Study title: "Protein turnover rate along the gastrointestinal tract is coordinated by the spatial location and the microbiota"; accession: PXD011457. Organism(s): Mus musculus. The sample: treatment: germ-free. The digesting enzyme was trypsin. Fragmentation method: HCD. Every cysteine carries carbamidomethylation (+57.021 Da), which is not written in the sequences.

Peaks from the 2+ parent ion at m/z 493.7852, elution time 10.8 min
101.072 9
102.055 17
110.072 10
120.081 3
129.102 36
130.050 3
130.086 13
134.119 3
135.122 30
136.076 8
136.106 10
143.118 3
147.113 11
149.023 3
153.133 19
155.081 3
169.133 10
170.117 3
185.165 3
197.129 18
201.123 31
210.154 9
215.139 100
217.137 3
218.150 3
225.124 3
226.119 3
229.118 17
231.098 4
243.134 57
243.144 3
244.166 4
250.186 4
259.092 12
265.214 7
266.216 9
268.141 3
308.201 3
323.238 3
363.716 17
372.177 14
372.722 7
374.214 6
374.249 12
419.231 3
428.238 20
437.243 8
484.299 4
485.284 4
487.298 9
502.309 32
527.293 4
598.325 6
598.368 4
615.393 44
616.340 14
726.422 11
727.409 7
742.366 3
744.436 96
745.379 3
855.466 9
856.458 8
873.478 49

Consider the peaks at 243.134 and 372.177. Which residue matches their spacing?
The interval measures 129.043 and matches glutamate (E), residue mass 129.043.

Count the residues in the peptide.
Peptide length = 8 residues.

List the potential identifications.
LEEIQRAK
Conf.: high, 99%

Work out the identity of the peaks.
101.072 imm. Q; 102.055 imm. E; 129.102 y1-H2O; 130.086 y1-NH3; 147.113 y1; 201.123 y2-NH3; 215.139 a2; 218.150 y2; 225.124 b2-H2O; 231.098 int EE-CO; 243.134 b2; 243.144 y4-NH3²⁺; 259.092 int EE; 308.201 y5²⁺; 363.716 y6-H2O²⁺; 372.177 b3; 372.722 y6²⁺; 374.249 y3; 428.238 y7-H2O²⁺; 437.243 y7²⁺; 484.299 y4-H2O; 485.284 y4-NH3; 502.309 y4; 527.293 int EIQR; 598.368 y5-NH3; 615.393 y5; 726.422 y6-H2O; 727.409 y6-NH3; 744.436 y6; 855.466 y7-H2O; 856.458 y7-NH3; 873.478 y7

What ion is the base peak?
m/z 215.139 represents a2, namely the first 2 residues (LE), charge 1+, minus CO.

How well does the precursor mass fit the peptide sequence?
That is an error of +0.2 ppm, since the calculated m/z is 493.7851.